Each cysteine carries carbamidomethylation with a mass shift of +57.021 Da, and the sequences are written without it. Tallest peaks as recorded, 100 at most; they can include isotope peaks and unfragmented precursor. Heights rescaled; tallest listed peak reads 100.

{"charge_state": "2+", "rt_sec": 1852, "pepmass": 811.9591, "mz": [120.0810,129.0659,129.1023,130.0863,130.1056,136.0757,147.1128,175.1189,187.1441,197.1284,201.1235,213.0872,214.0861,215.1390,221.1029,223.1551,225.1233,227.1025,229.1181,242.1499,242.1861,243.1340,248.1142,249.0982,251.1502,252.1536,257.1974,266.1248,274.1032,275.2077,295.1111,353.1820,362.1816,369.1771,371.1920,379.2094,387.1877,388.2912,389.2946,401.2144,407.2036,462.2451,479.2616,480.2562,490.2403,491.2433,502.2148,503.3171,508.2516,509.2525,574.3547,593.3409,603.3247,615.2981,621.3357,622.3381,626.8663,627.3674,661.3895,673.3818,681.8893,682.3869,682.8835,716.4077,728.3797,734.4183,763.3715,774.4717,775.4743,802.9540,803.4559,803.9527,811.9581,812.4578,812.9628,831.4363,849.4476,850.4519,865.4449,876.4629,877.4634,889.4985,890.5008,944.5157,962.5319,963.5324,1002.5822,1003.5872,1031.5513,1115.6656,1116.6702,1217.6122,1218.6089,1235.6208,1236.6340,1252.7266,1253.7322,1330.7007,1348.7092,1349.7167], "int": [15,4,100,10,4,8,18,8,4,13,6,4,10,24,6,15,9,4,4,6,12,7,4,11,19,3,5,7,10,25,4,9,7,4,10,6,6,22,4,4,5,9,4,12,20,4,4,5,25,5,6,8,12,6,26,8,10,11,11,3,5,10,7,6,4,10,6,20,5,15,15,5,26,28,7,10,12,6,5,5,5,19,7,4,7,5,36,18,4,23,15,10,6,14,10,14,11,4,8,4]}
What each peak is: y1 +K (147.1128), y2 +K (275.2077), y3 +L (388.2912), y4 +D (503.3171), y5 +A (574.3547), y6 +S (661.3895), y7 +L (774.4717), y8 +D (889.4985), y9 +L (1002.5822), y10 +L (1115.6656), y11 +H (1252.7266), y11 2+ (626.8663), b2 +EI (243.1340), b3 +Q (371.1920), b4 +H (508.2516), b5 +L (621.3357), b6 +L (734.4183), b7 +D (849.4476), b8 +L (962.5319), b11 +SAD (1235.6208), b12 +L (1348.7092), y1-H2O (129.1023), y1-NH3 (130.0863), y2-H2O (257.1974), y12-H2O 2+ (681.8893), y12-NH3 2+ (682.3869), b2-H2O (225.1233), b3-H2O (353.1820), b4-H2O (490.2403), b5-H2O (603.3247), b6-H2O (716.4077), b7-H2O (831.4363), b8-H2O (944.5157), b9-H2O (1031.5513), b11-H2O (1217.6122), b12-H2O (1330.7007), a2 (215.1390), a4 (480.2562), a5 (593.3409), parent-H2O 2+ (802.9540), parent 2+ (811.9581), int(LS) (201.1235), int(HL-CO) (223.1551), int(LD) (229.1181), int(IQ) (242.1499), int(LK) (242.1861), int(HL) (251.1502), int(QH) (266.1248), int(SAD) (274.1032), int(IQH) (379.2094), int(DLSA) (387.1877), int(HLLD) (479.2616), y1-H2O isotope (130.1056), int(HL) isotope (252.1536), y3 isotope (389.2946), b4-H2O isotope (491.2433), b4 isotope (509.2525), b5 isotope (622.3381), y11 2+ isotope (627.3674), y12-NH3 2+ isotope (682.8835), y7 isotope (775.4743), parent-H2O 2+ isotope (803.4559), parent-H2O 2+ 2nd isotope (803.9527), parent 2+ isotope (812.4578), parent 2+ 2nd isotope (812.9628), b7 isotope (850.4519), y8 isotope (890.5008), b8 isotope (963.5324), y9 isotope (1003.5872), y10 isotope (1116.6702), b11-H2O isotope (1218.6089), b11 isotope (1236.6340), y11 isotope (1253.7322), b12 isotope (1349.7167)
Peptide candidates:
  EIQHLLDLSADLKK - very high
Chemical formula: C72H123N19O23 | Theoretical neutral mass: 1621.9039 Da | Error: -0.2 ppm | Intensity explained: 85% | Bond coverage: 12 of 13 | Source protein: Ornithine carbamoyltransferase (argI, B6EMS6) | Protein positions: 20-33 | Neutral mass: 1621.904 Da | Order taken from the database: E1-I2

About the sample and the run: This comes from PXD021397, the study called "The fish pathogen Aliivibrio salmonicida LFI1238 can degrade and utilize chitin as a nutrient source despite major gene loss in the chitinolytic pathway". The sample was sourced from Aliivibrio salmonicida LFI1238. Conditions of this sample: strain: LFI1238; medium: minimal medium with 1% beta-chitin as sole carbon source; time: mid-exponential phase. Digestion: trypsin. The peptide ions were fragmented by HCD; the mass spectrometer was Q Exactive.